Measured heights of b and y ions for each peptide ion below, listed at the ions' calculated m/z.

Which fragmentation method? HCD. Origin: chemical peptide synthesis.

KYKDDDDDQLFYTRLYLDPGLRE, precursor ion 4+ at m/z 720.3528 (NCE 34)
148.060 / 1 <y1>, 286.164 / 9 <y5++>, 292.166 / 4 <b2>, 304.162 / 1 <y2>, 325.661 / 1 <b5++>, 343.677 / 1 <y6++>,
375.156 / 1 <b9+++>, 383.174 / 1 <b6++>, 400.219 / 1 <y7++>, 417.246 / 1 <y3>, 420.261 / 1 <b3>, 440.688 / 3 <b7++>,
474.267 / 4 <y4>, 498.201 / 7 <b8++>, 535.287 / 1 <b4>, 562.231 / 7 <b9++>, 571.320 / 100 <y5>, 601.944 / 1 <b14+++>,
616.343 / 1 <y10++>, 618.773 / 1 <b10++>, 650.314 / 1 <b5>, 666.867 / 4 <y11++>, 686.347 / 2 <y6>, 748.399 / 14 <y12++>,
765.341 / 2 <b6>, 799.431 / 1 <y7>, 821.933 / 22 <y13++>, 878.475 / 7 <y14++>, 880.368 / 2 <b7>, 902.413 / 1 <b14++>,
942.504 / 1 <y15++>, 958.955 / 1 <b15++>, 962.494 / 1 <y8>, 995.395 / 4 <b8>, 1040.487 / 1 <b16++>, 1075.578 / 1 <y9>,
1123.454 / 3 <b9>, 1236.538 / 1 <b10>

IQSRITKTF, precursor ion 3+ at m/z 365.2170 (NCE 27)
166.086 / 27 <y1>, 242.150 / 4 <b2>, 243.145 / 1 <b4++>, 267.134 / 33 <y2>, 383.235 / 1 <y6++>, 395.229 / 4 <y3>,
426.751 / 56 <y7++>, 464.782 / 2 <b8++>, 485.283 / 2 <b4>, 490.780 / 100 <y8++>, 496.277 / 2 <y4>, 699.415 / 3 <b6>,
852.494 / 1 <y7>

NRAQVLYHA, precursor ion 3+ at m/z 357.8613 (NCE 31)
227.114 / 100 <y2>, 271.151 / 40 <b2>, 342.188 / 40 <b3>, 390.177 / 38 <y3>, 470.247 / 61 <b4>, 503.261 / 25 <y4>,
569.315 / 15 <b5>

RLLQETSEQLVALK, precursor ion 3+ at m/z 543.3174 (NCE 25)
147.113 / 7 <y1>, 256.171 / 8 <b4++>, 260.197 / 5 <y2>, 270.192 / 1 <b2>, 320.692 / 2 <b5++>, 331.234 / 8 <y3>,
371.216 / 5 <b6++>, 383.277 / 6 <b3>, 400.747 / 1 <y7++>, 430.302 / 7 <y4>, 444.263 / 1 <y8++>, 479.254 / 2 <b8++>,
494.787 / 1 <y9++>, 511.335 / 7 <b4>, 543.283 / 100 <b9++>, 599.825 / 4 <b10++>, 640.378 / 11 <b5>, 649.359 / 4 <b11++>,
671.445 / 7 <y6>, 684.878 / 2 <b12++>, 741.420 / 6 <b13++>, 741.425 / 6 <b6>, 800.488 / 5 <y7>, 828.457 / 3 <b7>,
887.520 / 8 <y8>, 957.500 / 2 <b8>, 988.567 / 2 <y9>, 1085.559 / 1 <b9>

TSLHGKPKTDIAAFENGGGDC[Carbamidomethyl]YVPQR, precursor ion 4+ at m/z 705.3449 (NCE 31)
175.119 / 12 <y1>, 189.087 / 1 <b2>, 200.619 / 20 <y3++>, 250.153 / 1 <y4++>, 303.178 / 5 <y2>, 400.230 / 100 <y3>,
411.700 / 3 <y6++>, 439.230 / 8 <b4>, 496.251 / 2 <b5>, 499.299 / 23 <y4>, 533.288 / 1 <b10++>, 589.830 / 4 <b11++>,
589.972 / 1 <b17+++>, 624.346 / 5 <b6>, 625.349 / 8 <b12++>, 660.867 / 14 <b13++>, 662.362 / 22 <y5>, 734.401 / 15 <b14++>,
798.923 / 11 <b15++>, 822.393 / 12 <y6>, 839.401 / 1 <b24+++>, 855.944 / 3 <b16++>, 884.455 / 3 <b17++>, 912.966 / 2 <b18++>,
937.420 / 5 <y7>, 941.476 / 1 <b19++>, 994.441 / 4 <y8>, 998.990 / 4 <b20++>, 1051.463 / 3 <y9>, 1079.005 / 2 <b21++>,
1108.484 / 4 <y10>, 1160.537 / 2 <b22++>, 1162.060 / 2 <y21++>, 1222.527 / 2 <y11>, 1249.690 / 1 <b12>, 1320.727 / 1 <b13>

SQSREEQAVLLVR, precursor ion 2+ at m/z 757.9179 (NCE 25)
175.119 / 100 <y1>, 216.098 / 20 <b2>, 274.187 / 14 <y2>, 387.271 / 14 <y3>, 459.231 / 19 <b4>, 500.355 / 18 <y4>,
508.244 / 18 <b9++>, 564.786 / 37 <b10++>, 599.424 / 14 <y5>, 621.328 / 12 <b11++>, 650.373 / 12 <y11++>, 670.461 / 10 <y6>,
717.316 / 55 <b6>, 798.520 / 55 <y7>, 927.562 / 17 <y8>, 1015.480 / 26 <b9>, 1056.605 / 13 <y9>, 1128.564 / 37 <b10>,
1241.648 / 26 <b11>, 1340.717 / 57 <b12>

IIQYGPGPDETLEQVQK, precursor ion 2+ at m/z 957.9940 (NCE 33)
147.113 / 12 <y1>, 227.175 / 38 <b2>, 275.171 / 15 <y2>, 355.234 / 80 <b3>, 374.240 / 12 <y3>, 518.297 / 6 <b4>,
575.319 / 6 <b5>, 593.801 / 12 <y10++>, 622.312 / 7 <y11++>, 631.341 / 22 <y5>, 670.838 / 77 <y12++>, 699.349 / 42 <y13++>,
744.425 / 18 <y6>, 780.881 / 9 <y14++>, 844.910 / 6 <y15++>, 845.473 / 17 <y7>, 974.515 / 15 <y8>, 1089.542 / 5 <y9>,
1186.595 / 34 <y10>, 1243.616 / 21 <y11>, 1340.669 / 100 <y12>, 1397.691 / 73 <y13>, 1560.754 / 27 <y14>

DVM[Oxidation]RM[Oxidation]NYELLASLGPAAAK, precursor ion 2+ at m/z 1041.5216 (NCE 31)
147.113 / 30 <y1>, 218.150 / 39 <y2>, 289.187 / 44 <y3>, 457.277 / 71 <y5>, 514.298 / 100 <y6>, 592.757 / 25 <b9++>,
627.382 / 25 <y7>, 649.299 / 20 <b10++>, 684.818 / 10 <b11++>, 714.414 / 49 <y8>, 728.334 / 13 <b12++>, 785.452 / 33 <y9>,
813.387 / 10 <b14++>, 898.536 / 18 <y10>, 984.008 / 15 <y18++>, 1011.620 / 12 <y11>, 1071.423 / 20 <b8>, 1184.507 / 14 <b9>,
1297.592 / 11 <b10>, 1368.629 / 19 <b11>, 1455.661 / 8 <b12>, 1568.745 / 19 <b13>, 1625.766 / 16 <b14>

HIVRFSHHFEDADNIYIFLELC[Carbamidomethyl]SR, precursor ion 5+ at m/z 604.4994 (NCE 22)
262.151 / 9 <y2>, 268.136 / 4 <y4++>, 389.200 / 11 <y6++>, 422.182 / 31 <y3>, 462.734 / 28 <y7++>, 469.230 / 5 <b11+++>,
519.276 / 8 <y8++>, 531.252 / 7 <b13+++>, 535.266 / 49 <y4>, 569.266 / 100 <b14+++>, 606.961 / 92 <b15+++>, 661.315 / 56 <b16+++>,
664.308 / 82 <y5>, 699.010 / 33 <b17+++>, 748.032 / 19 <b18+++>, 777.392 / 54 <y6>, 796.374 / 8 <b13++>, 853.395 / 74 <b14++>,
909.937 / 88 <b15++>, 924.461 / 54 <y7>, 991.469 / 51 <b16++>, 1037.545 / 12 <y8>, 1048.011 / 16 <b17++>

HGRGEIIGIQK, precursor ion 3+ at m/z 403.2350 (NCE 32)
147.113 / 45 <y1>, 269.130 / 37 <b5++>, 275.171 / 5 <y2>, 325.672 / 24 <b6++>, 382.214 / 15 <b7++>, 388.255 / 1 <y3>,
410.725 / 100 <b8++>, 445.277 / 8 <y4>, 467.267 / 8 <b9++>, 531.296 / 2 <b10++>, 535.819 / 5 <y10++>, 537.253 / 20 <b5>,
558.361 / 3 <y5>, 650.337 / 26 <b6>, 763.421 / 6 <b7>, 820.442 / 78 <b8>, 933.526 / 6 <b9>

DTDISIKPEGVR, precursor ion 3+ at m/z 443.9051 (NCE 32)
175.119 / 9 <y1>, 217.082 / 12 <b2>, 279.156 / 4 <y5++>, 331.209 / 12 <y3>, 332.109 / 6 <b3>, 343.203 / 23 <y6++>,
443.261 / 27 <y8++>, 460.251 / 3 <y4>, 499.803 / 10 <y9++>, 557.304 / 100 <y5>, 685.399 / 35 <y6>, 798.483 / 8 <y7>,
885.515 / 12 <y8>

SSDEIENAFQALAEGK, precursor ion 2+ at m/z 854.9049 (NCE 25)
147.113 / 4 <y1>, 175.071 / 4 <b2>, 204.134 / 36 <y2>, 290.098 / 14 <b3>, 333.177 / 29 <y3>, 404.214 / 60 <y4>,
419.141 / 63 <b4>, 517.298 / 24 <y5>, 532.225 / 31 <b5>, 588.335 / 30 <y6>, 645.838 / 2 <y12++>, 661.268 / 18 <b6>,
710.359 / 2 <y13++>, 716.394 / 26 <y7>, 767.873 / 4 <y14++>, 775.310 / 5 <b7>, 863.462 / 68 <y8>, 934.499 / 34 <y9>,
993.416 / 8 <b9>, 1048.542 / 65 <y10>, 1121.475 / 6 <b10>, 1177.585 / 100 <y11>, 1192.512 / 10 <b11>, 1290.669 / 28 <y12>,
1305.596 / 10 <b12>, 1376.633 / 6 <b13>, 1419.711 / 3 <y13>, 1505.675 / 5 <b14>, 1534.738 / 2 <y14>, 1562.697 / 1 <b15>